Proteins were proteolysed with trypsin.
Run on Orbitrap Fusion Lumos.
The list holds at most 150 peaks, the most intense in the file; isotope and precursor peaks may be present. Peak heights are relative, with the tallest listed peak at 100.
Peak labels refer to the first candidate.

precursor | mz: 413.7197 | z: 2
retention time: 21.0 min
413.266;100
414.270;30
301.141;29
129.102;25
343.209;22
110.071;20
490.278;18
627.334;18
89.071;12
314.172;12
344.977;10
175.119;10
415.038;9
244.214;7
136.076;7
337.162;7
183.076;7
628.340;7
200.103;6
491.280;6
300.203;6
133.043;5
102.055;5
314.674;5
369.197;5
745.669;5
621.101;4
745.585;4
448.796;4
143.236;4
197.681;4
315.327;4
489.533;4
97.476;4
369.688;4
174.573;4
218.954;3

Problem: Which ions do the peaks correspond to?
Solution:
- 343.209: y3
- 110.071: imm. H
- 490.278: y4
- 627.334: y5
- 314.172: y5++
- 175.119: y1
- 337.162: b3
- 183.076: b2-NH3
- 628.340: y5 isotope
- 200.103: b2
- 491.280: y4 isotope
- 314.674: y5++ isotope
- 369.688: y6-NH3++

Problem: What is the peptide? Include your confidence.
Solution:
- AQHFPAR - confident

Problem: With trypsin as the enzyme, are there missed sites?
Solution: It has none.